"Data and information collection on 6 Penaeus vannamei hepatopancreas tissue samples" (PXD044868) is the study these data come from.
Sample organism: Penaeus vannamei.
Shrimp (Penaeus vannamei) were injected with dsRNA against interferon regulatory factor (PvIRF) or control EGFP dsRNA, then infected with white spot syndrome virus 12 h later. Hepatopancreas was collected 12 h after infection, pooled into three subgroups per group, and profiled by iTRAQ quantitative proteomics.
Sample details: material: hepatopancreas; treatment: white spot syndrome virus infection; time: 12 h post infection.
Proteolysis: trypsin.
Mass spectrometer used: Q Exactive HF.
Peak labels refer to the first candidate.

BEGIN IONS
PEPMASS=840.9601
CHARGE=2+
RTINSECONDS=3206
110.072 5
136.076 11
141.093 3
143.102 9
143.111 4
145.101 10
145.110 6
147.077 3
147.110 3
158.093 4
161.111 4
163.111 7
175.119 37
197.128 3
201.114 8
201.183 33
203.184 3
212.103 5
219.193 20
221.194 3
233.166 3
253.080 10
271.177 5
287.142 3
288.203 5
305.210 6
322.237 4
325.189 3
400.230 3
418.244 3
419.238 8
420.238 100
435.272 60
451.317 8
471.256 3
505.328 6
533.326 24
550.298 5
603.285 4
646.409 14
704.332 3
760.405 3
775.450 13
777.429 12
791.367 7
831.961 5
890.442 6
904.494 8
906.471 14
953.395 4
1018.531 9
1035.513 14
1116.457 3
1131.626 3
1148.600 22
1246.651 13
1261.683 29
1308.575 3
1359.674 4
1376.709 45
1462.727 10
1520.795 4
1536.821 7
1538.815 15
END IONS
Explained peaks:
- 175.119: y(1)
- 288.203: y(2)
- 435.272: y(3)
- 550.298: y(4)
- 777.429: y(6)
- 906.471: y(7)
- 1035.513: y(8)
- 1148.600: y(9)
- 1261.683: y(10)
- 420.238: b(1)
- 533.326: b(2)
- 646.409: b(3)
- 775.450: b(4)
- 904.494: b(5)
- 1018.531: b(6)
- 1131.626: b(7)
- 1246.651: b(8)
- 158.093: y(1)-NH3
- 271.177: y(2)-NH3
- 418.244: y(3)-NH3
- 760.405: y(6)-NH3
- 505.328: a(2)
- 831.961: p-H2O^2
Shortlist:
- [+304.2054]-DILEENIDFLR (0.99)
Chemical formula: C68[13C]7H121N18[15N]O24
Calculated monoisotopic mass: 1679.9037 Da
Matched intensity: 57%
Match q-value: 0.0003
Protein: leucine--tRNA ligase (C7M84_003615, A0A423TMN7)
Protein positions: 923-933
Neutral mass: 1679.906 Da